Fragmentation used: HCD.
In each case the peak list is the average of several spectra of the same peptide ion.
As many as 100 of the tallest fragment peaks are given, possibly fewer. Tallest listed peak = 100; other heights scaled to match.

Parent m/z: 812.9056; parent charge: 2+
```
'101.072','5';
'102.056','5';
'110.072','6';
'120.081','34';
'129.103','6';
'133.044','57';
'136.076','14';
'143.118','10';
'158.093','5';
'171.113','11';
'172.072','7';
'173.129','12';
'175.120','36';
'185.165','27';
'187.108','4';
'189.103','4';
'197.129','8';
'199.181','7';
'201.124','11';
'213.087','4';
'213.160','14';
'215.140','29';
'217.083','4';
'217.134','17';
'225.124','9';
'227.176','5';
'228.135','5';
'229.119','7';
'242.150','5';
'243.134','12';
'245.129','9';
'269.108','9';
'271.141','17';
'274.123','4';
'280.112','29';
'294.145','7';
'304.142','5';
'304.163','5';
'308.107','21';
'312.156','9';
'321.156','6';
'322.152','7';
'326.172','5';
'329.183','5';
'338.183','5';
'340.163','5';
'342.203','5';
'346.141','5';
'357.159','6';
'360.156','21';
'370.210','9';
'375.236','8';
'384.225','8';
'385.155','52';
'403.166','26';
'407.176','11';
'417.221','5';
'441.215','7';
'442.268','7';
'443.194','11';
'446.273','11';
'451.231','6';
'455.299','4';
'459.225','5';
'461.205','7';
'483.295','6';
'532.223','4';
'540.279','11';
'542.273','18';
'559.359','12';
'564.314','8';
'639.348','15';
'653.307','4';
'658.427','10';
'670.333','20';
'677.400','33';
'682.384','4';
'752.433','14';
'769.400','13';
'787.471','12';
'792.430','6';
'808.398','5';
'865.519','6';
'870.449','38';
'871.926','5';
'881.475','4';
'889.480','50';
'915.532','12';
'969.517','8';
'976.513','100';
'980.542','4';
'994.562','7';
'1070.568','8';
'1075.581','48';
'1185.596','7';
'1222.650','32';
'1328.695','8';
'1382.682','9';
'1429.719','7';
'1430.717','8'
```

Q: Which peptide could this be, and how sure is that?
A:
  ELC[Carbamidomethyl]FVSPDILFER [very high, 99%]

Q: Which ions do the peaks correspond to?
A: 175.120 [y1 +R] | 304.163 [y2 +E] | 451.231 [y3 +F] | 564.314 [y4 +L] | 677.400 [y5 +I] | 792.430 [y6 +D] | 889.480 [y7 +P] | 976.513 [y8 +S] | 1075.581 [y9 +V] | 1222.650 [y10 +F] | 1382.682 [y11 +C[Carbamidomethyl]] | 243.134 [b2 +EL] | 403.166 [b3 +C[Carbamidomethyl]] | 158.093 [y1-NH3] | 225.124 [b2-H2O] | 385.155 [b3-H2O] | 532.223 [b4-H2O] | 102.056 [a1] | 215.140 [a2] | 326.172 [int. PDI] | 342.203 [int. DIL] | 407.176 [int. C[Carbamidomethyl]FV] | 120.081 [imm F] | 133.044 [imm C(cam)]

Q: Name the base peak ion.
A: m/z 976.513 is assigned as y8, that is, the last 8 residues (SPDILFER), charge 1+.

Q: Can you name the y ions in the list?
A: y1, y2, y3, y4, y5, y6, y7, y8, y9, y10 and y11.

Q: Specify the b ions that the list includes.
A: b2 and b3.

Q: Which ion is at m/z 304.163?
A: m/z 304.163 is y2: the last 2 residues (ER), charge 1+.